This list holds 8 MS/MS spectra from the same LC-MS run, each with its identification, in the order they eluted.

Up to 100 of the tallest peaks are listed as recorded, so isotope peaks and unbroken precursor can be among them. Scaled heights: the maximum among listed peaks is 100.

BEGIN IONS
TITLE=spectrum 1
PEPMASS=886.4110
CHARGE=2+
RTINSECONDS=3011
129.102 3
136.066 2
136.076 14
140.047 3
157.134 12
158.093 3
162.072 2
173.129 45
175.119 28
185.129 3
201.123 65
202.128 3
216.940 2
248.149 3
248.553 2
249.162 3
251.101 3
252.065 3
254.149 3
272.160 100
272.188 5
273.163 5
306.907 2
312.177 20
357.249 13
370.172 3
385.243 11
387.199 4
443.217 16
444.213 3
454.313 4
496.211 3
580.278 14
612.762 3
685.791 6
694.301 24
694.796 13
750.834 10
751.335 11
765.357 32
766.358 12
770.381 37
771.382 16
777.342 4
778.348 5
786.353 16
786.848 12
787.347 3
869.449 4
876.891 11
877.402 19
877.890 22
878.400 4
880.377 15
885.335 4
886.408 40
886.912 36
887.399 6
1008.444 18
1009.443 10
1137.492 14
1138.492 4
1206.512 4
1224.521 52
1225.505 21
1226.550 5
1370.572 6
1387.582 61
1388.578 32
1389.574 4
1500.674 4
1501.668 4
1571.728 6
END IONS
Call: TVAIYSEQDANHMHR
Reliability: 99%
Modifications: none | Molecular formula: C74H114N24O25S | Calculated monoisotopic mass: 1770.8108 Da | Observed mass: 1770.807 Da
Peak identities: b3 272.160, b2 201.123, y11 1387.582, y10 1224.521, a2 173.129, prec^2 886.408, prec^2 iso1 886.912, y6 765.357, y11 iso1 1388.578, y1 175.119, y11^2 694.301, prec-NH3^2 877.890, y2 312.177, prec-H2O^2 877.402, y8 1008.444, y13^2 786.353, y3 443.217, y7 880.377, y9 1137.492, y4 580.278, immonium Y 136.076, a4 357.249, y11^2 iso1 694.796, int(AI-CO) 157.134, y13^2 iso1 786.848, y6 iso1 766.358, b4 385.243, y12^2 iso1 751.335, y12^2 750.834, y8 iso1 1009.443, y11-NH3 1370.572, y13 1571.728, y11-NH3^2 685.791, b3 iso1 273.163, y13-H2O^2 777.342, y12 iso1 1501.668, y9 iso1 1138.492, y10-H2O 1206.512, y12 1500.674, y11 iso2 1389.574, b2 iso1 202.128, int(YS) 251.101, y13^2 iso2 787.347, b3-H2O 254.149, y10^2 612.762, int(AI) 185.129, y1-NH3 158.093, y8-NH3^2 496.211

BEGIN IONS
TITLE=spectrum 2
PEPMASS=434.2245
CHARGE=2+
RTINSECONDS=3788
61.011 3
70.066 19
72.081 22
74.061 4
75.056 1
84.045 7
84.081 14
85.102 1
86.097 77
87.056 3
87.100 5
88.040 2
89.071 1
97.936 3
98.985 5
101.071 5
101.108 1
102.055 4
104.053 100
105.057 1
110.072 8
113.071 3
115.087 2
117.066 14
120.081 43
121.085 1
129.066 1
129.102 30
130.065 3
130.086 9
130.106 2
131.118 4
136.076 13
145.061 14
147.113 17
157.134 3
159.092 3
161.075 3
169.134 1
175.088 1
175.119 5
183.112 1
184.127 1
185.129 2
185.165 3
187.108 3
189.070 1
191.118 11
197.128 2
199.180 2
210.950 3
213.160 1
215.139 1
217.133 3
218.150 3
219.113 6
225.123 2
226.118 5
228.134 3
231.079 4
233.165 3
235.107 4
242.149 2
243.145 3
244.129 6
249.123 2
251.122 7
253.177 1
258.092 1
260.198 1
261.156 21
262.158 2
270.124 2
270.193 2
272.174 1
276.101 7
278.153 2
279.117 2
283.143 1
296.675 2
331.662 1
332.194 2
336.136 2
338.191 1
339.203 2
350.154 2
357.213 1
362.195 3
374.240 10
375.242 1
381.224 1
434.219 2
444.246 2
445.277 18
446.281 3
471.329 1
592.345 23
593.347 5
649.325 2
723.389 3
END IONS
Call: SGMFALNK
Reliability: 99%
Modifications: none | Molecular formula: C38H62N10O11S | Calculated monoisotopic mass: 866.4320 Da | Protein match: Proteasome activator complex subunit 3 (NEMVEDRAFT_v1g180943, A7RQX5) | Location: 38-45 | Observed mass: 866.434 Da
Peak identities: immonium M 104.053, immonium L/I 86.097, immonium F 120.081, y1-H2O 129.102, y5 592.345, y2 261.156, y4 445.277, y1 147.113, b2 145.061, immonium K-NH3 84.081, a2 117.066, int(FA-CO) 191.118, y3 374.240, y1-NH3 130.086, b3 276.101, int(MF-CO) 251.122, int(FA) 219.113, y2-NH3 244.129, y5 iso1 593.347, immonium L/I iso1 87.100, immonium N 87.056, int(LN) 228.134, int(GM-CO) 161.075, int(AL-CO) 157.134, y6^2 362.195, y2-H2O 243.145, y4 iso1 446.281, y6 723.389, int(FAL) 332.194, y1-H2O iso1 130.106, int(MF) 279.117, y2 iso1 262.158, int(MFA) 350.154, int(GMF) 336.136, y5^2 296.675, int(AL) 185.129, y3-NH3 357.213, immonium F iso1 121.085, b3-H2O 258.092, immonium K 101.108, int(GM) 189.070, immonium M iso1 105.057, y3 iso1 375.242

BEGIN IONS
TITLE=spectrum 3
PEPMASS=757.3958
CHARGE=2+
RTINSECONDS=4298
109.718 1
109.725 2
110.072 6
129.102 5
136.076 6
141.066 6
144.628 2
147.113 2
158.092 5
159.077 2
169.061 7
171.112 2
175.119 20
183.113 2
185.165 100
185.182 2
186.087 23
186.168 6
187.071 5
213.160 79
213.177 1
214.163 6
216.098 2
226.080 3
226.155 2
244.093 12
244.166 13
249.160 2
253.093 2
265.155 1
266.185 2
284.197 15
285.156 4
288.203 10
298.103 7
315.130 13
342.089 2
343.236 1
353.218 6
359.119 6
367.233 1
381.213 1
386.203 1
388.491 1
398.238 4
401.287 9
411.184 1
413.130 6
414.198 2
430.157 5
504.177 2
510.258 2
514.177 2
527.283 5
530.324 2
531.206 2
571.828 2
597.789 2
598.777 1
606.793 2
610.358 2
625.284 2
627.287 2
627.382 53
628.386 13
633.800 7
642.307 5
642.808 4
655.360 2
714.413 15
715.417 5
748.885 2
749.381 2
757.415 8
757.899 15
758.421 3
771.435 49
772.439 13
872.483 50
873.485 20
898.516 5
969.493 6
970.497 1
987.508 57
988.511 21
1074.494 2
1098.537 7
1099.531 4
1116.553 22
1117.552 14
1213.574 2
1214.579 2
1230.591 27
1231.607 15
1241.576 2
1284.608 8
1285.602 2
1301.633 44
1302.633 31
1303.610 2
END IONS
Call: LVANEDTGSPELLR
Reliability: 99%
Modifications: none | Molecular formula: C64H108N18O24 | Calculated monoisotopic mass: 1512.7784 Da | Protein match: Importin N-terminal domain-containing protein (NEMVEDRAFT_v1g182805, A7RWP4) | Location: 133-146 | Observed mass: 1512.777 Da
Peak identities: a2 185.165, b2 213.160, y9 987.508, y5 627.382, y8 872.483, y7 771.435, y12 1301.633, y12 iso1 1302.633, y11 1230.591, int(AN) 186.087, y10 1116.553, y9 iso1 988.511, y8 iso1 873.485, y1 175.119, y6 714.413, b3 284.197, y10 iso1 1117.552, int(ANE) 315.130, y7 iso1 772.439, y5 iso1 628.386, int(NE) 244.093, y2 288.203, y3 401.287, y12-NH3 1284.608, y10-H2O 1098.537, y9-H2O 969.493, a2 iso1 186.168, b2 iso1 214.163, int(TG-H2O) 141.066, int(NED) 359.119, y1-NH3 158.092, int(ANED) 430.157, b5 527.283, y6 iso1 715.417, b6 642.307, b4 398.238, int(VAN) 285.156, y10-H2O iso1 1099.531, int(NE-H2O) 226.080, int(NE-CO) 216.098, y11-H2O^2 606.793, y5-NH3 610.358, y12-NH3 iso1 1285.602, b5-NH3 510.258, b6-NH3 625.284, y4 530.324, int(VANE) 414.198, prec-NH3^2 748.885, int(VA) 171.112, int(TG) 159.077, y11-NH3 1213.574, b3-H2O 266.185, y11-NH3 iso1 1214.579, prec-NH3^2 iso1 749.381, b4-NH3 381.213, y9-H2O iso1 970.497

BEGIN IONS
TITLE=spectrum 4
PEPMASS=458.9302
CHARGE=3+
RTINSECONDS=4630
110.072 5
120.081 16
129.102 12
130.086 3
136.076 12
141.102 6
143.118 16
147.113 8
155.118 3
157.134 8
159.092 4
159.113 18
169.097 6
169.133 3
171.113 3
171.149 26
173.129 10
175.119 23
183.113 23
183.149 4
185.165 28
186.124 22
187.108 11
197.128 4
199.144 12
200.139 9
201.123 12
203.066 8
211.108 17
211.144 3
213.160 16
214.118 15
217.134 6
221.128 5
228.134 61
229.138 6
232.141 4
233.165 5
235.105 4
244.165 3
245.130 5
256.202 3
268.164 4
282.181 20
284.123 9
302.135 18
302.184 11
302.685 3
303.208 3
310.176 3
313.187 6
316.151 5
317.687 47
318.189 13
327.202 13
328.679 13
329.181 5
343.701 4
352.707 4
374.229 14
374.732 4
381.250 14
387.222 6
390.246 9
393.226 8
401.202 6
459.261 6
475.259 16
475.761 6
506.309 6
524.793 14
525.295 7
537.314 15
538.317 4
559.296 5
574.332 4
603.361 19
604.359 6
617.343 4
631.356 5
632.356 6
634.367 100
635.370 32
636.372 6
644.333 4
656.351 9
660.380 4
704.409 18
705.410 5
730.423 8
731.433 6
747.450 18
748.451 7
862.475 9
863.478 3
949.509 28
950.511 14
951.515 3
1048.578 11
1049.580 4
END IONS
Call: LNVVSDIPFSKR
Reliability: 99%
Modifications: none | Molecular formula: C62H103N17O18 | Calculated monoisotopic mass: 1373.7667 Da | Protein match: Large ribosomal subunit protein eL22 (NEMVEDRAFT_v1g124889, A7SNH4) | Location: 57-68 | Observed mass: 1373.769 Da
Peak identities: y5 634.367, b2 228.134, y5^2 317.687, y5 iso1 635.370, y8 949.509, int(VV-CO) 171.149, y1 175.119, int(NV-CO) 186.124, int(VS-CO) 159.113, int(VSD) 302.135, y6 747.450, b2-NH3 211.108, immonium F 120.081, y8^2 475.259, int(NV) 214.118, y4 537.314, y6^2 374.229, y8 iso1 950.511, y9^2 524.793, y5^2 iso1 318.189, b3 327.202, int(VV) 199.144, int(VS) 187.108, y9 1048.578, int(VSD-H2O) 284.123, a2 200.139, y3 390.246, y7 862.475, int(SD) 203.066, y6-NH3 730.423, y6 iso1 748.451, y9^2 iso1 525.295, int(VVSD) 401.202, int(PF-CO) 217.134, y5 iso2 636.372, int(VS-H2O) 169.097, y8^2 iso1 475.761, int(NVV) 313.187, b2 iso1 229.138, y6-NH3 iso1 731.433, int(SDI) 316.151, int(PF) 245.130, y6^2 iso1 374.732, y10^2 574.332, y5-NH3 617.343, y4 iso1 538.317, int(IP-CO) 183.149, y9 iso1 1049.580, y7 iso1 863.478, y8 iso2 951.515, b3-NH3 310.176, int(IP) 211.144

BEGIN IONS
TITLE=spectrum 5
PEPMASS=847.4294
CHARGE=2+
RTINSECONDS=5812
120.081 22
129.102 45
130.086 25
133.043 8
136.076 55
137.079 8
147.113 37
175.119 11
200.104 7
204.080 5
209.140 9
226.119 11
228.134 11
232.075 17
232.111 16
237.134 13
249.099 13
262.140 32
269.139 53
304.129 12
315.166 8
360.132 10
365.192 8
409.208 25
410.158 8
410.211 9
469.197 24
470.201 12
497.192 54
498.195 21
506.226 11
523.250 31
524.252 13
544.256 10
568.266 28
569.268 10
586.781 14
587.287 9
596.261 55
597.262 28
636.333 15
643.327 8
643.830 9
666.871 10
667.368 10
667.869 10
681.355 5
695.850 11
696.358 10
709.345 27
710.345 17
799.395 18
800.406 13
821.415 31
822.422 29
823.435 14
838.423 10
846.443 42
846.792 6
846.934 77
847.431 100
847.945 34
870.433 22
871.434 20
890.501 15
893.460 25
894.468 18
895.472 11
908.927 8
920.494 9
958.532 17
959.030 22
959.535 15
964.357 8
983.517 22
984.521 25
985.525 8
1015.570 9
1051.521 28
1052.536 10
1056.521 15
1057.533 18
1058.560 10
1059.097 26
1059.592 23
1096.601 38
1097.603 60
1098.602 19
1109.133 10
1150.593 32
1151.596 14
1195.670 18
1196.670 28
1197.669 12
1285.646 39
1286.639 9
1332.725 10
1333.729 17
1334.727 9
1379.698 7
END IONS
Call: AAGMNVVMVPEAYVSR
Reliability: 90%
Modifications: none | Molecular formula: C73H120N20O22S2 | Calculated monoisotopic mass: 1692.8327 Da | Protein match: pseudouridine 5'-phosphatase (NEMVEDRAFT_v1g191239, A7SM45) | Location: 188-203 | Observed mass: 1692.844 Da
Peak identities: prec^2 847.431, immonium Y 136.076, y10 1150.593, y7 821.415, y7 iso1 822.422, y9 1051.521, y10 iso1 1151.596, y1 175.119, b6 544.256, prec-H2O^2 838.423, y8 920.494, b7 643.327, immonium Y iso1 137.079, b3 200.104
Likely interfering peptide: AC(cam)QHVILAYLNFDK [z=2] - y1 147.113, b2 232.075, y2 262.140, b3 360.132, y3 409.208, b4 497.192, y4 523.250, b5 596.261, y5 636.333, b6 709.345, y6 799.395, y7 870.433, y8 983.517, y9 1096.601, y10 1195.670, y11 1332.725

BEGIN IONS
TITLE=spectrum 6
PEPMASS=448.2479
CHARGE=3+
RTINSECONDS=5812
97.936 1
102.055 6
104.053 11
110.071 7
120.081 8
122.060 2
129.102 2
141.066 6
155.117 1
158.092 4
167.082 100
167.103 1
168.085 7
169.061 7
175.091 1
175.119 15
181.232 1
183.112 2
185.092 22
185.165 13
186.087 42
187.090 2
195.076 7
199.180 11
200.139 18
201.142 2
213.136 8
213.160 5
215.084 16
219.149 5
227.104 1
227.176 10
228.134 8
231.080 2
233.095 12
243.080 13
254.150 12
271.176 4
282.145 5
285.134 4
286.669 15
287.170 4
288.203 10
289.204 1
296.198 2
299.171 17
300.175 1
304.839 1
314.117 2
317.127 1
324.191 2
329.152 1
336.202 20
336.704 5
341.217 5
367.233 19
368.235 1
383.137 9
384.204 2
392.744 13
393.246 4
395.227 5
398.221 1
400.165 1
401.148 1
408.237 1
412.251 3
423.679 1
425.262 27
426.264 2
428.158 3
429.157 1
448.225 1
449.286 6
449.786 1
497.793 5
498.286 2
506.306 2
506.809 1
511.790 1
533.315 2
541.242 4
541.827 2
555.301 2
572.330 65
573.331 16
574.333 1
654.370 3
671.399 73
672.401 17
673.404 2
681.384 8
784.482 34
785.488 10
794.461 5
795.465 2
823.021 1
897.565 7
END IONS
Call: EMANLLVFHIR
Reliability: 99%
Modifications: none | Molecular formula: C61H99N17O15S | Calculated monoisotopic mass: 1341.7227 Da | Protein match: DNA replication licensing factor MCM6 (NEMVEDRAFT_v1g192492, A7SQR1) | Location: 718-728 | Observed mass: 1341.722 Da
Peak identities: y5 671.399, y4 572.330, int(AN) 186.087, y6 784.482, y3 425.262, y5^2 336.202, int(NL-CO) 200.139, int(ANL) 299.171, y5 iso1 672.401, y4 iso1 573.331, y1 175.119, y4^2 286.669, b2-H2O 243.080, y6^2 392.744, int(LV-CO) 185.165, a2 233.095, int(LL-CO) 199.180, immonium M 104.053, y2 288.203, y6 iso1 785.488, int(LL) 227.176, immonium F 120.081, int(NL) 228.134, y3^2 213.136, y7 897.565, immonium H 110.071, a1 102.055, y8-NH3^2 497.793, int(LV) 213.160, int(NLL) 341.217, y5^2 iso1 336.704, int(FH) 285.134, y4^2 iso1 287.170, y1-NH3 158.092, y2-NH3 271.176, y6^2 iso1 393.246, b5-H2O 541.242, b4-H2O 428.158, y5-NH3 654.370, int(AN) iso1 187.090, int(VFH) 384.204, b3-H2O 314.117, y9^2 541.827, y5 iso2 673.404, y9-NH3^2 533.315, y4-NH3 555.301, y8^2 506.306, int(NL-CO) iso1 201.142, y3 iso1 426.264, b4-H2O iso1 429.157, int(ANL) iso1 300.175, int(FHI) 398.221, y4 iso2 574.333, y8^2 iso1 506.809, y2 iso1 289.204, y3-NH3 408.237, int(MAN) 317.127

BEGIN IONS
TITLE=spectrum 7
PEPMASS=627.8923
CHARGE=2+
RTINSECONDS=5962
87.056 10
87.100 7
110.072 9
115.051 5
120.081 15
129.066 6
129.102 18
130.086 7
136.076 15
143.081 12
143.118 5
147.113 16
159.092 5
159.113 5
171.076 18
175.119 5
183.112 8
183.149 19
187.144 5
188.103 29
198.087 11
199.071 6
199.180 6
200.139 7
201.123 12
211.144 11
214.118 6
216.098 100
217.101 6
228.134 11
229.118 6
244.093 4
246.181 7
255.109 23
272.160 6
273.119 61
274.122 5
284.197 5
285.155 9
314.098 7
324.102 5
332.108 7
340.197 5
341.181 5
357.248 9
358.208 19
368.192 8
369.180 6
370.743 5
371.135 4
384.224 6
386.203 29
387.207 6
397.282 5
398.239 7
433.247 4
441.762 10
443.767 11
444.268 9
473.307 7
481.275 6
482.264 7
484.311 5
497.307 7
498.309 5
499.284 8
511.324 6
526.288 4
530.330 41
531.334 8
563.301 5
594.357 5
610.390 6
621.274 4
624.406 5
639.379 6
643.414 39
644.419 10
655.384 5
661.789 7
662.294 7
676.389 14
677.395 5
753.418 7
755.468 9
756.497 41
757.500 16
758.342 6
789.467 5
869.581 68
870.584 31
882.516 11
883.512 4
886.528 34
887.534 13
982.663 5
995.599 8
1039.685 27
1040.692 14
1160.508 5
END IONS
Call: NTGIIILGGGLVK
Reliability: 99%
Modifications: none | Molecular formula: C57H103N15O16 | Calculated monoisotopic mass: 1253.7707 Da | Protein match: deoxyhypusine synthase (NEMVEDRAFT_v1g172583, A7SNR4) | Location: 275-287 | Observed mass: 1253.770 Da
Peak identities: b2 216.098, y9 869.581, b3 273.119, y8 756.497, y6 530.330, y7 643.414, y9 iso1 870.584, b4 386.203, a2 188.103, y11 1039.685, b3-H2O 255.109, a4 358.208, y1-H2O 129.102, y8 iso1 757.500, y1 147.113, y11 iso1 1040.692, int(LGG) 228.134, b2-H2O 198.087, y7 iso1 644.419, a1 87.056, int(LGGG) 285.155, y6 iso1 531.334, b5 499.284, b4-H2O 368.192, b5-NH3 482.264, y2 246.181, y5 473.307, y1-NH3 130.086, b2 iso1 217.101, b2-NH3 199.071, b4-NH3 369.180, b4 iso1 387.207, b5-H2O 481.275, int(TGI) 272.160, int(GII) 284.197, int(GG) 115.051, b3 iso1 274.122, y10 982.663, int(GIII) 397.282, b6-H2O 594.357
Likely interfering peptide: KKGGIGNINIPILSDLTK [z=3] - y5 563.301, b7 655.384, y6 676.389, y7 789.467, b9 882.516, y8 886.528, b10 995.599

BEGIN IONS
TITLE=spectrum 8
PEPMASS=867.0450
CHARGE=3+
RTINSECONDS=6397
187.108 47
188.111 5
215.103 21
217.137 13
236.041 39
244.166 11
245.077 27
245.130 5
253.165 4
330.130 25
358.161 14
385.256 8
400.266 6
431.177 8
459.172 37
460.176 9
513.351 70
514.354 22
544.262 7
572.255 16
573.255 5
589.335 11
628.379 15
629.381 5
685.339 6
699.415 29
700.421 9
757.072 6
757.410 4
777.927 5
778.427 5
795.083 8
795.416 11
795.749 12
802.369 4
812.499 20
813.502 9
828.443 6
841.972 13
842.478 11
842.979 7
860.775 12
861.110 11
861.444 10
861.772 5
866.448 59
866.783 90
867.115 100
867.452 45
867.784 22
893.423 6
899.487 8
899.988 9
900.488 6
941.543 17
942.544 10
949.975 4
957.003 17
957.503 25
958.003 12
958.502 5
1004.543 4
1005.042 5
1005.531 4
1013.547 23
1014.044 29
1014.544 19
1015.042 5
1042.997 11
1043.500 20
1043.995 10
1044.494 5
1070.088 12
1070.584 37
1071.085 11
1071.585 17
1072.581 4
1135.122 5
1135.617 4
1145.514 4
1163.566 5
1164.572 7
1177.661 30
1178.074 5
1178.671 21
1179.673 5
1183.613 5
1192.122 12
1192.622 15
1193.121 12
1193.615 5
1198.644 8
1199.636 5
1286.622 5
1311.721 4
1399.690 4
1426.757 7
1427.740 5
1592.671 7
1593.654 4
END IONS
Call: LMSTTSDGTITC(cam)WDLDNWSHMK
Reliability: 90%
Modifications: carbamidomethylation on C12 | Molecular formula: C110H167N29O38S3 | Calculated monoisotopic mass: 2598.1189 Da | Observed mass: 2598.113 Da
Peak identities: a2 217.137, y12 1592.671, b2 245.130, y9 1145.514, y6 802.369

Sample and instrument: Sample source (organism): Nematostella vectensis. Digestion enzyme: trypsin. Spectra were recorded on Q Exactive using HCD fragmentation.